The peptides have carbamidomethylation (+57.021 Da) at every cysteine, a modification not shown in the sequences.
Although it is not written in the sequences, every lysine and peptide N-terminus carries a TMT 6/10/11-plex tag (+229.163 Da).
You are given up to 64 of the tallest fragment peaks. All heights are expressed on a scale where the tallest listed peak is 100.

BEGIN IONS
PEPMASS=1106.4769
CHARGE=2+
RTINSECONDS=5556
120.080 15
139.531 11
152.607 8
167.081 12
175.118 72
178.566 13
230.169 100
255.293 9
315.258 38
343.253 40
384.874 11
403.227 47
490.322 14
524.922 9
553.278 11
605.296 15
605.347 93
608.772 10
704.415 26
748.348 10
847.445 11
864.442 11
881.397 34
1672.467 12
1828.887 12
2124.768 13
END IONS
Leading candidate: LFDVCGS[+79.9663]QDFESDLDR
Posterior probability: 0.99
Modifications: phosphorylation on S7 | Precursor error: -0.1 ppm | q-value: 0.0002 | Protein's organism: Homo sapiens | Precursor neutral mass: 2210.939 Da
Fragment annotation: cleaved tag 230.169 | b3 605.347 | y1 175.118 | y3 403.227 | b1 343.253 | a1 315.258 | y7 881.397 | b4 704.415 | immonium F 120.080 | b2 490.322 | b5 864.442

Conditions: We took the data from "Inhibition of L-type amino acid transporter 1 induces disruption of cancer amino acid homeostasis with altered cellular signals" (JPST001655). The sample derives from Homo sapiens. Phosphoproteomics of three human biliary tract cancer cell lines treated briefly with the LAT1 inhibitor JPH203 versus untreated controls. Cells were treated for 15 or 30 minutes to find immediate phosphorylation signaling changes. Sample details: material: biliary tract cancer cells; strain: KKU-100; time: 15 min; extract: Fe(III)-IMAC phosphopeptide enrichment. The digestion used trypsin. MS instrument: Q Exactive.